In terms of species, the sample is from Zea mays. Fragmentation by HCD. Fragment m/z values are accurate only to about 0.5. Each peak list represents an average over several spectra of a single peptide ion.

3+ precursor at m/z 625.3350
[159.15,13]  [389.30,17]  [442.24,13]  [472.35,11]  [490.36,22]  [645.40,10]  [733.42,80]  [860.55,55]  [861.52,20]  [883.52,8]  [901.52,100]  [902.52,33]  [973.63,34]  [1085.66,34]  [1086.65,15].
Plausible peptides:
  KYAPDSAPALAIN[Deamidated]ATIEK (90%)
Modifications: deamidation on N13
Elemental formula: C84H136N20O28
Explained intensity: 97%
Bonds covered: 6 of 17
Order taken from the database: K1-A7, P8-A9, I12-A14, I16-K18
Identified fragments:
389.30 y3
490.36 y4
860.55 y8
973.63 y9
733.42 b7
901.52 b9
1085.66 b11
472.35 y4-H2O
645.40 b6-NH3
883.52 b9-H2O
442.24 b9-H2O^2 or b4-H2O
861.52 y8 isotope
902.52 b9 isotope
1086.65 b11 isotope